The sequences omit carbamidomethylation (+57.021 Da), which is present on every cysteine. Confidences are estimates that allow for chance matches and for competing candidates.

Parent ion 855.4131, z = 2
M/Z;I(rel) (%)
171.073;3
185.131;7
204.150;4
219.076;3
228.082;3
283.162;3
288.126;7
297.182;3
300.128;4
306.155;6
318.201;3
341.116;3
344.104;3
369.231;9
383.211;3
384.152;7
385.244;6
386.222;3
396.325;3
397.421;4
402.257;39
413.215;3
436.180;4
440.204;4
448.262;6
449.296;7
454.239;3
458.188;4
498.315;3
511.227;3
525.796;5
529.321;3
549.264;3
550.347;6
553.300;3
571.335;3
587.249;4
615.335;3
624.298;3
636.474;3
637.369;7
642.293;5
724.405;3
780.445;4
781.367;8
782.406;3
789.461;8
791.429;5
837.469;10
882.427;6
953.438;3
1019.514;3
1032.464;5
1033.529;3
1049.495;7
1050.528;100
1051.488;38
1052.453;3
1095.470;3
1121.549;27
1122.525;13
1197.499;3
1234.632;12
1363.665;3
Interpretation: GTSTELAPATGPEEPSR[+10.0083] - confident
Molecular formula: C64[13C]6H114N16[15N]4O29
Theoretical neutral mass: 1708.8143 Da
Intensity explained: 37%
Cleavages seen: 8 of 16
Source protein: Prickle planar cell polarity protein 3 (PRICKLE3, O43900)
Position in protein: 411-427
Taxon: Homo sapiens
Observed mass: 1708.812 Da
Residues whose order the peaks leave open: G1-T4, G11-S16
Assignments:
- 185.131: y1
- 458.188: b5-H2O
- 642.293: b7-H2O
- 781.367: y7
- 882.427: y8
- 953.438: y9
- 1032.464: y10-H2O
- 1050.528: y10
- 1121.549: y11
- 1234.632: y12
- 1363.665: y13

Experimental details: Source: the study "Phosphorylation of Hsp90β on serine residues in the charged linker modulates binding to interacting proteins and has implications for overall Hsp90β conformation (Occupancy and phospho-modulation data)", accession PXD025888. Material from Homo sapiens was analysed. Source instrument: Orbitrap Fusion.